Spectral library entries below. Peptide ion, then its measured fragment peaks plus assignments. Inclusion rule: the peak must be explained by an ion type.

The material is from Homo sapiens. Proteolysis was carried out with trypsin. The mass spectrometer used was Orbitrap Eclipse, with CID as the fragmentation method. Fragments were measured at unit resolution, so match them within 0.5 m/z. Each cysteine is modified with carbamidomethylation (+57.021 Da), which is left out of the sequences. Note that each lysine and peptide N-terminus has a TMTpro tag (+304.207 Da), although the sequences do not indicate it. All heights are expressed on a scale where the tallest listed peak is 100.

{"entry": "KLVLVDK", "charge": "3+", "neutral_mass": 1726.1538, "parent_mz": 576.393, "data": {"425.91": [22, "b(2)^2+"], "451.33": [50, "y(1)"], "452.33": [10, "y(1) M+1"], "475.40": [100, "b(3)^2+"], "531.76": [94, "b(4)^2+"], "566.42": [42, "y(2)"], "567.41": [10, "y(2) M+1"], "639.01": [74, "b(6)^2+"], "665.44": [34, "y(3)"], "666.54": [8, "y(3) M+1"], "778.54": [38, "y(4)"], "779.61": [9, "y(4) M+1"], "877.58": [8, "y(5)"], "990.70": [13, "y(6)"]}}
Confidence in the match: secure, 99%

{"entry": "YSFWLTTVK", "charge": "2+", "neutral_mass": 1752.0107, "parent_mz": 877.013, "data": {"451.35": [99, "y(1)"], "468.28": [31, "b(1)"], "550.41": [43, "y(2)"], "555.37": [27, "b(2)"], "651.46": [45, "y(3)"], "684.47": [24, "b(3)-18"], "702.41": [53, "b(3)"], "752.49": [100, "y(4)"], "865.67": [35, "y(5)"], "888.51": [46, "b(4)"], "1001.61": [94, "b(5)"], "1051.68": [58, "y(6)"], "1102.58": [50, "b(6)"], "1185.69": [31, "b(7)-18"], "1198.78": [35, "y(7)"], "1284.72": [87, "b(8)-18"], "1285.75": [77, "y(8)"]}}
Confidence in the match: secure, 99%